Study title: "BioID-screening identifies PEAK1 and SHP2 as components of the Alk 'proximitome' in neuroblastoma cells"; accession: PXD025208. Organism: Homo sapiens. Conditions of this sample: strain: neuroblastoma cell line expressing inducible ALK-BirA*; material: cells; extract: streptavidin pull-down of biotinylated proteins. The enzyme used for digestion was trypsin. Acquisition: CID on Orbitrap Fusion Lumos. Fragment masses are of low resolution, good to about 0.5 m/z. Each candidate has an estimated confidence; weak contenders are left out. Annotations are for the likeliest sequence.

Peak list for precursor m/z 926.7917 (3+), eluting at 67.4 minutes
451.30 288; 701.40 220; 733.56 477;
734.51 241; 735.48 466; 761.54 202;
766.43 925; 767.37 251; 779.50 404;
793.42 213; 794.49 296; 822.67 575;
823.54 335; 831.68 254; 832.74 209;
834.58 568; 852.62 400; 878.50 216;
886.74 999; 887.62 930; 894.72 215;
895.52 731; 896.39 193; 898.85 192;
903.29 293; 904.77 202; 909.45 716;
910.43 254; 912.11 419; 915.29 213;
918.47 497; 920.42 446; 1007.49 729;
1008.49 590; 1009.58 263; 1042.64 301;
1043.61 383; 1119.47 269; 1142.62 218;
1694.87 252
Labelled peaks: 451.30 = y1 +K(tmtpro) | 920.42 = y4 +PEY(ph) | 1007.49 = y5 +S | 1142.62 = b7 | 701.40 = b9²⁺ +QM | 822.67 = b11²⁺ +EL | 886.74 = b12²⁺ +Q | 903.29 = y4-NH3 | 794.49 = b4-H2O | 1008.49 = y5 M+1
Shortlist: {"(tmtpro)-HQELQAMQMELQSPEY(ph)K(tmtpro)": 0.40, "(tmtpro)-HQELQAMQMELQS(ph)PEYK(tmtpro)": 0.15}
The site of the modification is ambiguous.
Measured neutral mass: 2777.353 Da